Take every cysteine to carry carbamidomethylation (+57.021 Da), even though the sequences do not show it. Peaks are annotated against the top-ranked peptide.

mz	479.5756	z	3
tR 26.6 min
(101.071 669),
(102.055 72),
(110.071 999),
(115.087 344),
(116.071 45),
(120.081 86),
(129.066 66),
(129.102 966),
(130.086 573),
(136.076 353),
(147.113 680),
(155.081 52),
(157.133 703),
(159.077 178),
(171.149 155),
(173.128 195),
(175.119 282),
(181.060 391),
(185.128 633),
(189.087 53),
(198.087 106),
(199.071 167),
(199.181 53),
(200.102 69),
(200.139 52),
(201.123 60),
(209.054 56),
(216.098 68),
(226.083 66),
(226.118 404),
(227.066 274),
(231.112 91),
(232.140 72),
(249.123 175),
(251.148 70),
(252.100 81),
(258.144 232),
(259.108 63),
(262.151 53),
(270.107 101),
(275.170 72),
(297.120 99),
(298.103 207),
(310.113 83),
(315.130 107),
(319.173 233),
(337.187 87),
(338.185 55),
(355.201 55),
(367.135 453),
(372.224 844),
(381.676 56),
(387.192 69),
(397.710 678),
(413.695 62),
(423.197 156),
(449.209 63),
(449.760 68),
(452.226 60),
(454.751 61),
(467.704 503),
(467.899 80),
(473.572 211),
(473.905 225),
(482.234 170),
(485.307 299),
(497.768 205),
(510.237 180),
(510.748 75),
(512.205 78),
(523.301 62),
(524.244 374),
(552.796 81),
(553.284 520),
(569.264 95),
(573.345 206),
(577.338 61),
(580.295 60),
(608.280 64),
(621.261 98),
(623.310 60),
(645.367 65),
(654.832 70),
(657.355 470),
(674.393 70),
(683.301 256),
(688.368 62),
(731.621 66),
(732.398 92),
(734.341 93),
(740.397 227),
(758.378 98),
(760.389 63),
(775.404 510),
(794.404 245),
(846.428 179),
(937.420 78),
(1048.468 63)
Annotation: {"147.11": "y(1) +K", "275.17": "y(2) +Q", "372.22": "y(3) +P", "485.31": "y(4) +I", "657.36": "y(6) +GD", "397.71": "y(7)++ +H", "497.77": "y(9)++ +SL", "654.83": "y(12)++ +DAQ", "315.13": "b(3) +QDA", "129.10": "y(1)-H2O", "130.09": "y(1)-NH3", "258.14": "y(2)-NH3", "355.20": "y(3)-NH3", "552.80": "y(10)-H2O++", "553.28": "y(10)-NH3++", "226.08": "b(2)-H2O", "227.07": "b(2)-NH3", "297.12": "b(3)-H2O", "298.10": "b(3)-NH3", "512.21": "b(5)-H2O", "381.68": "b(7)-H2O++", "467.70": "b(9)-H2O++", "1048.47": "b(10)-NH3", "524.24": "b(10)-H2O++", "101.07": "a(1)", "216.10": "a(2)", "473.57": "precursor-H2O+++", "473.91": "precursor-NH3+++", "173.13": "int(SL-CO)", "200.10": "int(AQ)", "201.12": "int(SL)", "226.12": "int(PQ)", "251.15": "int(LH)", "310.11": "int(HGD)", "423.20": "int(LHGD)", "110.07": "imm(H)"}
Suggested sequence: QDAQSLHGDIPQK
Estimated probability: 99%
Modified residues: none
Molecular formula: C60H97N19O22
Order not fixed by the main ion series: D2-A3, S5-L6, G8-D9

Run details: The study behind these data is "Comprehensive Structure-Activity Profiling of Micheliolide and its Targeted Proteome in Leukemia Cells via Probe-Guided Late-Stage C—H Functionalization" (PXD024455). Sample organism: Homo sapiens. Sample details: strain: M9-ENL1; material: cell lysate; extract: neutravidin pull-down with biotinylated micheliolide probe. The proteins underwent trypsin digestion. Fragmentation was carried out by HCD, with Q Exactive Plus as the instrument.